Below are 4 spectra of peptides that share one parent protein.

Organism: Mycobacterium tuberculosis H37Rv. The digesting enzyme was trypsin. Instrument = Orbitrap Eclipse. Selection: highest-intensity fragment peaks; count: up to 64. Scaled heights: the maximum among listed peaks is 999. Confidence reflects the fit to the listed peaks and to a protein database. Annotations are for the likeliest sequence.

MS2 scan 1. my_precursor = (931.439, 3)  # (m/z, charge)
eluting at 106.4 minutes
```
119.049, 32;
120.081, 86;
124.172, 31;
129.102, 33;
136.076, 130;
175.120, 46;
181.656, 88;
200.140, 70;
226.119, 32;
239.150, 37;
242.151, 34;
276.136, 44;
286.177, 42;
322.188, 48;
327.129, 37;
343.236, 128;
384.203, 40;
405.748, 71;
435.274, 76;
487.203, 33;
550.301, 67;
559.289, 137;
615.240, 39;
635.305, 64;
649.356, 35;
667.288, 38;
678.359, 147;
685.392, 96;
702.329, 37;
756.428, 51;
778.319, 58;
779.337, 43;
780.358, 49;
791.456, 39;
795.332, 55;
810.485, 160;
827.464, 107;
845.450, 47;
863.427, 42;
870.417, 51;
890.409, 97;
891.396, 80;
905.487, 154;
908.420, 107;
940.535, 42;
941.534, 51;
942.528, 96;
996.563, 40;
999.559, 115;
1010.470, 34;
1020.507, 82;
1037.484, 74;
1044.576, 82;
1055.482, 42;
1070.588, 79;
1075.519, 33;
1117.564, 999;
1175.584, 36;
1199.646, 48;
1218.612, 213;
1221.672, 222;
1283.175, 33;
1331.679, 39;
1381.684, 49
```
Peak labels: y1 +R 175.120 | y2 +F 322.188 | y3 +L 435.274 | y4 +D 550.301 | y5 +Q 678.359 | y7 +NI 905.487 | y8 +D 1020.507 | y9 +P 1117.564 | y9(2+) 559.289 | y10 +T 1218.612 | y11 +Y 1381.684 | b6 795.332 | b7 +I 908.420 | b8 +F 1055.482 | b2-H2O 239.150 | b2-H2O(2+) 120.081 | b5-NH3 615.240 | b6-NH3 778.319 | b7-H2O 890.409 | b7-NH3 891.396 | b8-H2O 1037.484 | b13-NH3(2+) 779.337 | int. IQ 242.151 | int. FQ 276.136 | int. PDN 327.129 | immonium Y 136.076
Match: QKDEMYIFQGGNYTPDNIQDLFR [secure]

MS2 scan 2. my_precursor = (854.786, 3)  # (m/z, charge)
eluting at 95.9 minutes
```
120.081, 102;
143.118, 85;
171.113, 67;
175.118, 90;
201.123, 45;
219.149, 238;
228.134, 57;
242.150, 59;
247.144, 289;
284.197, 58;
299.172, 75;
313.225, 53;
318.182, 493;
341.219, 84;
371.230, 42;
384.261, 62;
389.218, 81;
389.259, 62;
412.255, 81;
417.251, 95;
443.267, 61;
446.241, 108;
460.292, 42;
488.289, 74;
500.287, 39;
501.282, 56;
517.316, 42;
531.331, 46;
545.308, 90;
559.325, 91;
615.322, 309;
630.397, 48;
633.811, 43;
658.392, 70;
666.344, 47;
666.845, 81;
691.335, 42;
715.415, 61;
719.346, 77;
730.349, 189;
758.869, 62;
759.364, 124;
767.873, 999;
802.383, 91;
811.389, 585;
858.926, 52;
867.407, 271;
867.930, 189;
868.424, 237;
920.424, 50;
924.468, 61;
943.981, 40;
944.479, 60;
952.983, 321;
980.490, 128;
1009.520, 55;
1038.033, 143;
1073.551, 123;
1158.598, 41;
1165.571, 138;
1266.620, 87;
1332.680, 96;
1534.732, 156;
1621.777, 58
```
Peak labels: y1 +R 175.118 | y5 501.282 | y7 +GG 615.322 | y8 +D 730.349 | y9 +H 867.407 | y10 +L 980.490 | y12 +GQ 1165.571 | y13 +T 1266.620 | y13(2+) 633.811 | y15(2+) +GN 719.346 | y16 +P 1534.732 | y16(2+) 767.873 | y17 +S 1621.777 | y17(2+) 811.389 | y18(2+) +L 867.930 | y19(2+) +L 924.468 | y20(2+) +G 952.983 | y21(2+) +I 1009.520 | y22(2+) +G 1038.033 | y23(2+) +A 1073.551 | y25(2+) +AV 1158.598 | b2 +FV 247.144 | b3 +A 318.182 | b4 +V 417.251 | b5 +A 488.289 | b6 +G 545.308 | b7 +I 658.392 | b8 +G 715.415 | y16-H2O(2+) 758.869 | y16-NH3(2+) 759.364 | y17-H2O(2+) 802.383 | y18-H2O(2+) 858.926 | y20-H2O(2+) 943.981 | a2 219.149 | a5 460.292 | a6 517.316 | a7 630.397 | int. VA-CO 143.118 | int. VA 171.113 | int. LS 201.123 | int. VAG 228.134 | int. QL 242.150 | int. IGL 284.197 | int. GQL 299.172 | int. VAVA 341.219 | int. GLLS 371.230 | immonium F 120.081 | y18(2+) 13C 868.424 | y20-H2O(2+) 13C 944.479
Match: FVAVAGIGLLSPGNTGQLHDGGPSAAR [secure]

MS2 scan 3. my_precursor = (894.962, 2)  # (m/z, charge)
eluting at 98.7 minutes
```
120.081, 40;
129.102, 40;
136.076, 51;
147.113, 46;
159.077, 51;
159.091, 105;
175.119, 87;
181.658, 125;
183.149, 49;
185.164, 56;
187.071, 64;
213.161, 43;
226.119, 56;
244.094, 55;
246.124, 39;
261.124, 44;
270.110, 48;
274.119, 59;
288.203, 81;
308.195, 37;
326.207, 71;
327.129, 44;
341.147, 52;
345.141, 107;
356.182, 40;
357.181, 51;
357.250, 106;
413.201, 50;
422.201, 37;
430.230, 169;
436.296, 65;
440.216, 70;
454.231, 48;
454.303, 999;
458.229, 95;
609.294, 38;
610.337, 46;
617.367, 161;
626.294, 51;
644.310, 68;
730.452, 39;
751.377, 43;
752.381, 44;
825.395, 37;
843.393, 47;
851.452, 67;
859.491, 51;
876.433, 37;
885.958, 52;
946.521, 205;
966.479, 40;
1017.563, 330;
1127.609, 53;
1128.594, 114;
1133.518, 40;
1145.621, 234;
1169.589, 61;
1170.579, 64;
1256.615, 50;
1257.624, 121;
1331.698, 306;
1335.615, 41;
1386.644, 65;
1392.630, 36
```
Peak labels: y1 +K 147.113 | y3 +PL 357.250 | y4 +P 454.303 | y5 +Y 617.367 | y6 +I 730.452 | y7 +E 859.491 | y8 +S 946.521 | y9 +A 1017.563 | y10 +Q 1145.621 | y11 +W 1331.698 | b2 +TG 159.077 | b4 +EG 345.141 | b5 +L 458.229 | b6 +W 644.310 | b8 +QA 843.393 | b12 1335.615 | y1-H2O 129.102 | y4-H2O 436.296 | y10-H2O 1127.609 | y10-NH3 1128.594 | b3-H2O 270.110 | b4-H2O 327.129 | b5-H2O 440.216 | b6-H2O 626.294 | b8-H2O 825.395 | a5 430.230 | precursor-H2O(2+) 885.958 | int. GE 187.071 | int. GEG 244.094 | int. YP 261.124 | int. PPL 308.195 | immonium Y 136.076 | immonium W 159.091
Match: TGEGLWQASEIYPPLK [secure]

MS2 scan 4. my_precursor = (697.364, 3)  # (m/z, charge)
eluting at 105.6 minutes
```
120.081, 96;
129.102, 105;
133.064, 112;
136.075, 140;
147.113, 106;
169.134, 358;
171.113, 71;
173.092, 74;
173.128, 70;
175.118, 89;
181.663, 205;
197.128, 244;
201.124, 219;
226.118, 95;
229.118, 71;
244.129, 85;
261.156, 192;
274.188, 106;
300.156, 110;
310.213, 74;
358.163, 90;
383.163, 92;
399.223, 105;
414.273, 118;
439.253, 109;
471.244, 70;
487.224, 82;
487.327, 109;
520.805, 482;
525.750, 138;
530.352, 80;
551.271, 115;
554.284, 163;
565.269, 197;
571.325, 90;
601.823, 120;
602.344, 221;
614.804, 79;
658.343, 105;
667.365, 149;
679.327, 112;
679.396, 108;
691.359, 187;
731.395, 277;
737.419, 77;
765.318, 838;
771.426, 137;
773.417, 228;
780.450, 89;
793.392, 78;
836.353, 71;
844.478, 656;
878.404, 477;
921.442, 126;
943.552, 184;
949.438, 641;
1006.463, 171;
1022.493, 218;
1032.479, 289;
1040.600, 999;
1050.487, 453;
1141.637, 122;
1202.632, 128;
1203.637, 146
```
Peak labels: y1 +K 147.113 | y2 +N 261.156 | y4 +LL 487.327 | y5 +D 602.344 | y6 +E 731.395 | y7 +I 844.478 | y8 +V 943.552 | y9 +P 1040.600 | y9(2+) 520.805 | y10 +T 1141.637 | y10(2+) 571.325 | b4 487.224 | b6 +YD 765.318 | b6(2+) 383.163 | b7 +L 878.404 | b8 +A 949.438 | b9 +T 1050.487 | b9(2+) 525.750 | y1-H2O 129.102 | y2-NH3 244.129 | b9-H2O 1032.479 | b10-H2O(2+) 565.269 | b11-H2O(2+) 614.804 | a8 921.442 | a9 1022.493 | precursor-H2O(3+) 691.359 | int. PV-CO 169.134 | int. AT 173.092 | int. PV 197.128 | int. DL-CO 201.124 | int. DL 229.118 | int. DLA 300.156 | int. PVI 310.213 | int. IED 358.163 | int. PVIE 439.253 | int. IEDL 471.244 | int. PVIED 554.284 | int. PVIEDL 667.365 | immonium Y 136.075
Match: SRQDYDLATPVIEDLLNK [secure]

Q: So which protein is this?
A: Possible lipoprotein LprO (lprO, O07423).

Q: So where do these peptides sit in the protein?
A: TGEGLWQASEIYPPLK (125-140), SRQDYDLATPVIEDLLNK (233-250), FVAVAGIGLLSPGNTGQLHDGGPSAAR (254-280), QKDEMYIFQGGNYTPDNIQDLFR (288-310).

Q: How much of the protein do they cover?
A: Covered: 84 of 369 residues = 23%.